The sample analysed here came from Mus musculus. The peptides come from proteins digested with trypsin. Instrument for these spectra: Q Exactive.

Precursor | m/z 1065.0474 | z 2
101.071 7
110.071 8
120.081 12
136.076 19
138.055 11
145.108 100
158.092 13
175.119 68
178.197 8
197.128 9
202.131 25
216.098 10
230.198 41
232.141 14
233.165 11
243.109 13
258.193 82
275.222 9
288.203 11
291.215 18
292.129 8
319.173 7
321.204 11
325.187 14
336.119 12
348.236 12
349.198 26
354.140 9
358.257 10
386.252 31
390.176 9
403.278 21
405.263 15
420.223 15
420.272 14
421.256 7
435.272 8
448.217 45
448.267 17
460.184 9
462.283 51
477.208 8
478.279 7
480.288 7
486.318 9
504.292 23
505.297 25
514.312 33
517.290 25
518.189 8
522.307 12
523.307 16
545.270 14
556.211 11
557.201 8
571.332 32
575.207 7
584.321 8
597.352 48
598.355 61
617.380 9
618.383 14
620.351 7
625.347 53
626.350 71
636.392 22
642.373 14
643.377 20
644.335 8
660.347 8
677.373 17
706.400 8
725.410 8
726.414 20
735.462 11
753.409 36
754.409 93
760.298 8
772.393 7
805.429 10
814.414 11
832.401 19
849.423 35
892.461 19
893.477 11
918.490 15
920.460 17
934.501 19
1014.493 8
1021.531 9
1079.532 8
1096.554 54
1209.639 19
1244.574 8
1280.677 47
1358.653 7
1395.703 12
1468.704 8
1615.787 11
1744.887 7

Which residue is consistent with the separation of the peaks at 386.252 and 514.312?
The spacing of 128.060 matches glutamine (Q), whose residue mass is 128.059.

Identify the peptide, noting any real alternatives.
(itraq4)-LQQGYN(deam)AIGFSQGGQFLR (99%)

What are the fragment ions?
tag ion at 145.108 | b1 at 258.193 | y1 at 175.119 | y10 at 1096.554 | y12 at 1280.677 | a1 at 230.198 | b6 at 849.423 | b3 at 514.312 | b4 at 571.332 | b2 at 386.252 | immonium Y at 136.076 | y8 at 892.461 | b6-NH3 at 832.401 | y11 at 1209.639 | y6 at 677.373 | b7 at 920.460 | y1-NH3 at 158.092 | int(QGG) at 243.109 | immonium F at 120.081 | y13 at 1395.703 | int(GYN(deam)) at 336.119 | y2 at 288.203 | y15 at 1615.787 | a2 at 358.257 | y7 at 805.429 | int(GGQF) at 390.176 | a3 at 486.318 | y9-H2O at 1021.531 | y6-NH3 at 660.347 | int(QQGY) at 477.208 | y10-NH3 at 1079.532 | int(GFS) at 292.129 | y3 at 435.272 | immonium Q at 101.071 | y5 at 620.351

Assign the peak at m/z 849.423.
The identity of the m/z 849.423 peak is b6: the first 6 residues (LQQGYN), charge 1+.

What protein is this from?
Palmitoyl-protein thioesterase 1 (Ppt1, O88531), residues 105 to 122.

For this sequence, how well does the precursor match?
Since the calculated m/z is 1065.0484, the error works out to -1.0 ppm.

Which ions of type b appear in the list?
b1, b2, b3, b4, b6 and b7.